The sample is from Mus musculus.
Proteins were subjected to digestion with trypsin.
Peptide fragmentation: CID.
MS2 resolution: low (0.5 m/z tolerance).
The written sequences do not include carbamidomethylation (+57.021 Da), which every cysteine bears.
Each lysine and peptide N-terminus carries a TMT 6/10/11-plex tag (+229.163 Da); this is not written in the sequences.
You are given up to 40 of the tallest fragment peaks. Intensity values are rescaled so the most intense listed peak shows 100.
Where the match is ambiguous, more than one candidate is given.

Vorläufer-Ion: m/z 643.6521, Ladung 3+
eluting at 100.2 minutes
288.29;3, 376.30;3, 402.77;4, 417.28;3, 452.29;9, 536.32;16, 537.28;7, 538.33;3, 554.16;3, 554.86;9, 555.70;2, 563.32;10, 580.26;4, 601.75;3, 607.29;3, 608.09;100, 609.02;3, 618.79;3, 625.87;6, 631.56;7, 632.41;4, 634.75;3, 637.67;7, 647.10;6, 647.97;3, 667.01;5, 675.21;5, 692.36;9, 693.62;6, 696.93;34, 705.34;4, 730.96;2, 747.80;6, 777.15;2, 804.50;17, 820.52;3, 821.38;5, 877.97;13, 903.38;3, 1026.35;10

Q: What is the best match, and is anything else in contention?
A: VFDGGVVDDESYEIR
Confidence: high

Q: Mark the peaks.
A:
y2: 288.29
y3: 417.28
y4: 580.26
y8: 1026.35
b5: 705.34
b6: 804.50
b7: 903.38
b7 2+: 452.29
b13 2+: 821.38
b14 2+: 877.97
b12-H2O 2+: 747.80
a3 or y9 2+: 563.32